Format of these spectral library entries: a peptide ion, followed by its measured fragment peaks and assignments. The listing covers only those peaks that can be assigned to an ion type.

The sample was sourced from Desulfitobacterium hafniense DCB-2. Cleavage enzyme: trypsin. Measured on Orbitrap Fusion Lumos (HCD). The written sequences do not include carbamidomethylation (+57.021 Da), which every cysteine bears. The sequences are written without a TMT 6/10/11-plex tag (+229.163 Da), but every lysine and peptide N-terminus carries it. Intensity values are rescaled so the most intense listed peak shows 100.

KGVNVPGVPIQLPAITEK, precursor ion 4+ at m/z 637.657
1. 230.172 66 = intact tag
2. 254.151 19 = int. VPG
3. 339.205 34 = int. PIQ
4. 376.279 41 = y1
5. 429.288 13 = b4^2
6. 478.821 45 = b5^2
7. 505.322 22 = y2
8. 555.860 100 = b7^2
9. 605.394 99 = b8^2
10. 606.371 38 = y3
11. 719.456 33 = y4
12. 857.567 16 = b4
13. 887.545 65 = y6
14. 956.635 28 = b5
15. 1181.785 25 = a8
16. 1209.778 35 = b8
Est. probability: 99%